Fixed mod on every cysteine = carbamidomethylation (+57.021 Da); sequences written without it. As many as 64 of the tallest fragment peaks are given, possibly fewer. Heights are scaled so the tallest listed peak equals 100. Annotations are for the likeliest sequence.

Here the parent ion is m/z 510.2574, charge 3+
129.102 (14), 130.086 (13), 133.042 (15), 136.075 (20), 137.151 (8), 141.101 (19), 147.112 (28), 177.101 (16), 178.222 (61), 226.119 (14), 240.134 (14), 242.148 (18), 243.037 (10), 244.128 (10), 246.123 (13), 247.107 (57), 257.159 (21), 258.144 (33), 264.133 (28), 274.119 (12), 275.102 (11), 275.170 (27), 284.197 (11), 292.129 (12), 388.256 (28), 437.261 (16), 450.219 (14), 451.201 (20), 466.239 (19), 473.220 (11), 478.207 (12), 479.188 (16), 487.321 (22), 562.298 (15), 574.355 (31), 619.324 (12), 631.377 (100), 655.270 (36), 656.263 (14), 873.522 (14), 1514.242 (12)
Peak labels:
147.11 → y1+ +K
275.17 → y2+ +Q
388.26 → y3+ +I
487.32 → y4+ +V
574.36 → y5+ +S
631.38 → y6+ +G
873.52 → y7+ +K[GG]
437.26 → y7++
619.32 → y10++ +GFC
292.13 → b2+ +QY
478.21 → b7++
129.10 → y1-H2O+
130.09 → y1-NH3+
257.16 → y2-H2O+
258.14 → y2-NH3+
274.12 → b2-H2O+
275.10 → b2-NH3+
479.19 → b4-NH3+
264.13 → a2+
226.12 → GSV-H2O internal
242.15 → IQ internal
244.13 → GSV internal
133.04 → imm. C(cam)
136.08 → imm. Y
Hits:
#1 QYGFCK[GG]GSVIQK (prob. 0.99)
Formula: C67H105N19O20S | Monoisotopic mass: 1527.7504 Da | Mass error: -0.0 ppm | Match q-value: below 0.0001 | Protein: Alpha-2-HS-glycoprotein (AHSG, P12763) | Protein positions: 226-237 | Order taken from the database: Q1-Y2, G3-C5

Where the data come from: Sample from Homo sapiens. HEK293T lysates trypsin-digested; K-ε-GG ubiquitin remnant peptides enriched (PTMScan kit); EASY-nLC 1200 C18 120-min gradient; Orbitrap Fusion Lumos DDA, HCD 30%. Experimental condition: strain: HEK293T; material: cells; extract: K-ε-GG ubiquitin remnant peptide enrichment. The protease used was trypsin. The peptide ions were fragmented by HCD; the mass spectrometer was Orbitrap Fusion Lumos.